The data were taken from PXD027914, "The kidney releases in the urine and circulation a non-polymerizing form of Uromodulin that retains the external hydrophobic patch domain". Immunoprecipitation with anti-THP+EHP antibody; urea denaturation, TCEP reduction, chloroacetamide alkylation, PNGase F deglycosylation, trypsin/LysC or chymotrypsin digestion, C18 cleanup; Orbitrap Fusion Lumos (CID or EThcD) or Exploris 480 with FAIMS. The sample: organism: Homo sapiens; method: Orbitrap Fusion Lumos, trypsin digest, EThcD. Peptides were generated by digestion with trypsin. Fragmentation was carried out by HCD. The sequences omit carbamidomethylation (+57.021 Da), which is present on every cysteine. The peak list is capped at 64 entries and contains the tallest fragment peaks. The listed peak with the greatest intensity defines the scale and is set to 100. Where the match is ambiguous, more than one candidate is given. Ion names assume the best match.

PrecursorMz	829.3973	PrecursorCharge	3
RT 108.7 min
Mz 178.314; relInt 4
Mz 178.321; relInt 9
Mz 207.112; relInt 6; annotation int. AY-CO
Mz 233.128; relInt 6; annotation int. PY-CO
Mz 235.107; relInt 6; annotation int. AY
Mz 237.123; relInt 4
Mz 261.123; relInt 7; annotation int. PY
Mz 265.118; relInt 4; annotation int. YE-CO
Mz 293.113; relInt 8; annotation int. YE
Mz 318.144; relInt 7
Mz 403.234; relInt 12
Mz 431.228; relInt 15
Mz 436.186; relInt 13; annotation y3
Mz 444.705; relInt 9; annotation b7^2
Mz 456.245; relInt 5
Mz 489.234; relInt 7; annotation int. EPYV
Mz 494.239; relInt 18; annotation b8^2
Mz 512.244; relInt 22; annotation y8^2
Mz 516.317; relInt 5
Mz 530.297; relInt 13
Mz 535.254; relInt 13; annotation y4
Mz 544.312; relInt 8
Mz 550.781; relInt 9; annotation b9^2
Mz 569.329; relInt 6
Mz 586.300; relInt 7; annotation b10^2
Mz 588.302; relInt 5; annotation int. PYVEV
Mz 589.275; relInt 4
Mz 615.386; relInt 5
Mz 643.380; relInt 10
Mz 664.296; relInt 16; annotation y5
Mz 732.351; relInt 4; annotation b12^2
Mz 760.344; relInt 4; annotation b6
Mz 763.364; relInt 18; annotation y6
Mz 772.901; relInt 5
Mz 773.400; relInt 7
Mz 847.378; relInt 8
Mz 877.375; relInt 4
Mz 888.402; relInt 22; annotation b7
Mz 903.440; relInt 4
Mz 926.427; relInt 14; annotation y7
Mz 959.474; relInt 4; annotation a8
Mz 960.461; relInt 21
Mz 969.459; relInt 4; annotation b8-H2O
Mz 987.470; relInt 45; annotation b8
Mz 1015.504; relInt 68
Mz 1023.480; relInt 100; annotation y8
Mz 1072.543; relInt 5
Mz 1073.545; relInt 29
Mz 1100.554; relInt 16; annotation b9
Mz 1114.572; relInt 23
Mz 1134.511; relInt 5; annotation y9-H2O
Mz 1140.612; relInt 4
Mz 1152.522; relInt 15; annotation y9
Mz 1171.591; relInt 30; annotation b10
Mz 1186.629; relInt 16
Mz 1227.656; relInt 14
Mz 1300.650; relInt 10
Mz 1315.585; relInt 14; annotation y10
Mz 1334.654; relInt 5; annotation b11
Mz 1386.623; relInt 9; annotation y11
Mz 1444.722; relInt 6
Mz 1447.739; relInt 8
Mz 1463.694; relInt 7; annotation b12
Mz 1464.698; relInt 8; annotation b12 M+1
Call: LTHTCFQVLAYEPYVEVCEK (99%)
Modifications: only the fixed ones
Formula: C112H168N26O34S2
Mass error: +1.7 ppm
Matched intensity: 59%
Bond coverage: 12 of 19
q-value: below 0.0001
Measured neutral mass: 2485.170 Da
Residues the ladder does not order: L1-F6, C18-K20
Likely co-fragmented peptide: LPGYIVPLEVSEEGR, charge 2, m/z 829.44; its peaks: b4 431.23; b5 544.31; b6 643.38; y9 1015.50; y10 1114.57; y11 1227.66; y13 1447.74